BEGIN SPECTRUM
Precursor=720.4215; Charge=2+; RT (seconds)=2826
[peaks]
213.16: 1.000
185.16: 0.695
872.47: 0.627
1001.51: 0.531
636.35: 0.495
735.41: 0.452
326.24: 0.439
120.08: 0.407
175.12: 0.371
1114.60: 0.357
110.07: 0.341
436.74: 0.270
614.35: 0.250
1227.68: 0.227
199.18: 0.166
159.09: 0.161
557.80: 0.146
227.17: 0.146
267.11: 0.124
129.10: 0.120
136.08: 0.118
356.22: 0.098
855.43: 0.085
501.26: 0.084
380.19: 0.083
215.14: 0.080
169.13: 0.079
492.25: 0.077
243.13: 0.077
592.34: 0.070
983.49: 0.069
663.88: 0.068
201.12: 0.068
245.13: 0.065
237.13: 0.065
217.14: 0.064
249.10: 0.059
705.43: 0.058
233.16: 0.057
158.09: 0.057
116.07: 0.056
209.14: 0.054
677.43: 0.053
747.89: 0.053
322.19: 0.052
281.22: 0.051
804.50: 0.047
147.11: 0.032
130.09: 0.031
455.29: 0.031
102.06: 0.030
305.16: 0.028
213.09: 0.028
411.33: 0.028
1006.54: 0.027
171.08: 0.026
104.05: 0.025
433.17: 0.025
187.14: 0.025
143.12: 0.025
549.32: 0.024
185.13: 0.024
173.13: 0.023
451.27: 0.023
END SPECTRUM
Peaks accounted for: 175.12 (y1 +R), 322.19 (y2 +F), 549.32 (y4 +NL), 636.35 (y5 +S), 735.41 (y6 +V), 872.47 (y7 +H), 436.74 (y7^2), 1001.51 (y8 +E), 501.26 (y8^2), 1114.60 (y9 +L), 557.80 (y9^2), 1227.68 (y10 +L), 614.35 (y10^2), 663.88 (y11^2 +V), 213.16 (b2 +LV), 326.24 (b3 +L), 705.43 (b6 +LEH), 804.50 (b7 +V), 158.09 (y1-17), 305.16 (y2-17), 492.25 (y8-18^2), 185.16 (a2), 677.43 (a6), 199.18 (internal LL-28), 209.14 (internal HV-28), 215.14 (internal LE-28), 227.17 (internal LL), 237.13 (internal HV), 243.13 (internal LE), 249.10 (internal EH-18), 267.11 (internal EH), 356.22 (internal LLE), 380.19 (internal LEH), 455.29 (internal VLLE), 102.06 (Imm-E), 110.07 (Imm-H), 120.08 (Imm-F)
Putative IDs: {"LVLLEHVSNLFR": "99%"}
Formula: C67H110N18O17; Calculated monoisotopic mass: 1438.8296 Da; Precursor error: -0.8 ppm; Matched intensity: 85%; Neutral mass: 1438.828 Da

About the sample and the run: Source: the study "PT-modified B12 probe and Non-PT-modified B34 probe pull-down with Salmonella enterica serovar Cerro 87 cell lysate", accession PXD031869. The biological material was derived from Salmonella enterica subsp. enterica serovar Cerro. Conditions of this sample: strain: Cerro 87; material: cell lysate pull-down; medium: LB; treatment: PT-modified DNA probe B12 pull-down. Digestion: trypsin. MS instrument: Q Exactive.